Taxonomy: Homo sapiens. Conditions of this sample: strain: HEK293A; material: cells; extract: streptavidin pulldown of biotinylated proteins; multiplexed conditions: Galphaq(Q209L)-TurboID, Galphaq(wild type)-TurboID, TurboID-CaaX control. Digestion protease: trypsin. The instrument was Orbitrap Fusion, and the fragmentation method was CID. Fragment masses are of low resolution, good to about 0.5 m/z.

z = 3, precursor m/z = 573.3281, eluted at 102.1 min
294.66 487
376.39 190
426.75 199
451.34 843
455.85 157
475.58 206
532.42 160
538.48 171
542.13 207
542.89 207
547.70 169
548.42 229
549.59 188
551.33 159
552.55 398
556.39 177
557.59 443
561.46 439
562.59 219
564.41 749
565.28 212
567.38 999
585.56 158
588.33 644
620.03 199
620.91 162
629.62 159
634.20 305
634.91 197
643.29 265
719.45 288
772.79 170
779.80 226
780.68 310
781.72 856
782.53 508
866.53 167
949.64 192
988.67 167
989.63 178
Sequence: [+304.2071]-EVSVFTYHK[+304.2071] (0.99)
Modified residues: a TMTpro tag on the N-terminus and a TMTpro tag on K9
Molecular formula: C68[13C]14H126N14[15N]4O21
Monoisotopic mass: 1716.9696 Da
Backbone bonds with an ion: 6 of 8
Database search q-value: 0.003
Source protein: Phosphatidylinositol 4-phosphate 3-kinase C2 domain-containing subunit alpha (PIK3C2A, O00443)
Protein positions: 1426-1434
Neutral mass: 1716.962 Da
Assigned peaks: y2^2 294.66, y3^2 376.39, y4^2 426.75, y1 451.34, precursor-18^3 567.38, y2 588.33, b8^2 634.20, y8^2 643.29, b4 719.45, b5 866.53